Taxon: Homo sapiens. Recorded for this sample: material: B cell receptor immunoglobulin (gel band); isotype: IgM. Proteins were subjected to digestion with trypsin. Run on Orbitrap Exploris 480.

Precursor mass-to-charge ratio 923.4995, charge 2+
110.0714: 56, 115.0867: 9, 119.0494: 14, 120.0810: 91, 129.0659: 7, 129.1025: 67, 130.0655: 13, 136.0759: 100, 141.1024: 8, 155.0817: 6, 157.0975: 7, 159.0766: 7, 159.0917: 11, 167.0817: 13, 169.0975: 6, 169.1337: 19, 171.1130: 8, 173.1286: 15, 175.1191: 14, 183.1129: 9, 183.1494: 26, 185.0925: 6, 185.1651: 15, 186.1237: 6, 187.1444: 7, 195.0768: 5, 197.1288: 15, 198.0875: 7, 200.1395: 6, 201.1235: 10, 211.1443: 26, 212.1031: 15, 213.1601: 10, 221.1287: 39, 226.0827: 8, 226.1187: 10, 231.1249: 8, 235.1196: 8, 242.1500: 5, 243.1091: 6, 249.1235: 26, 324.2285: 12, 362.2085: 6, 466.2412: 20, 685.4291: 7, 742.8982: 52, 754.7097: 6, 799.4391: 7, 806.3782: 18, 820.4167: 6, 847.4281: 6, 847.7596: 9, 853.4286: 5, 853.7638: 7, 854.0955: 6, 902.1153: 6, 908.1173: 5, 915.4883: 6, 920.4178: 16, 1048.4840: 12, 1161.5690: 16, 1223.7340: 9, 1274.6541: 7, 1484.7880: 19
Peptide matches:
  TFIPLLLQNPQDGFSR (prob. 0.99)
Formula: C85H132N22O24 | Calculated mass: 1844.9785 Da | Precursor error: +3.2 ppm | Bond coverage: 9 of 15 | Protein match: RNA helicase aquarius (AQR, O60306) | Position in protein: 1072-1087 | Species: Homo sapiens | Order not shown by the fragments: T1-F2, P4-L5, P10-D12, G13-S15
Peak assignments:
| m/z | ion |
|---|---|
| 120.0810 | imm. F |
| 742.8982 | y13²⁺ |
| 221.1287 | a2 |
| 249.1235 | b2 |
| 466.2412 | y4 |
| 1484.7880 | y13 |
| 806.3782 | y7 |
| 1161.5690 | y10 |
| 920.4178 | y8 |
| 175.1191 | y1 |
| 1048.4840 | y9 |
| 324.2285 | int IPL |
| 799.4391 | y14²⁺ |
| 685.4291 | b6 |
| 1274.6541 | y11 |
| 362.2085 | b3 |